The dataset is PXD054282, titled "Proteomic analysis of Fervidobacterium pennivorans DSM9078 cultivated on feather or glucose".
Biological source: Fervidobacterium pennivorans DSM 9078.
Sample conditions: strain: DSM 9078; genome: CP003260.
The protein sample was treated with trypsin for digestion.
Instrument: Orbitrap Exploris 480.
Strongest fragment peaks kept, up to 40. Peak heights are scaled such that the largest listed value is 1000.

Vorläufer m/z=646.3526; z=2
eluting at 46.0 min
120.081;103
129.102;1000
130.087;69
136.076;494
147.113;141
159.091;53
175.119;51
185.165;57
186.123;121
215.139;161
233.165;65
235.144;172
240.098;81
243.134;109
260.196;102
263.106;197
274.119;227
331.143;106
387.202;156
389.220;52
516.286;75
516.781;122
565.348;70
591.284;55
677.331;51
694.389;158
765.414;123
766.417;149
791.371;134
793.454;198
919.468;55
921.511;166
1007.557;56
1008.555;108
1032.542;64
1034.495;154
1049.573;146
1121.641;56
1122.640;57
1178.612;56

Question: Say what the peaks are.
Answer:
129.102	y1-H2O+
136.076	imm(Y)
793.454	y6+
921.511	y7+
215.139	a2+
694.389	y5+
1049.573	y8+
147.113	y1+
516.781	y8-NH3++
243.134	b2+
516.286	y8-H2O++
565.348	y4+
130.087	y1-NH3+
1032.542	y8-NH3+
1178.612	y9+

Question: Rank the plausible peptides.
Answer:
1. IEQQVEVYRK (confidence 99%)

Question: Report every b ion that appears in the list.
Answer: b2.

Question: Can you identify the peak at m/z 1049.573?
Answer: The peak at m/z 1049.573 is y8+: the last 8 residues (QQVEVYRK), charge 1+.

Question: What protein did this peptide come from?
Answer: Isoleucine--tRNA ligase (ileS, Q9XDB4), residues 633 to 642.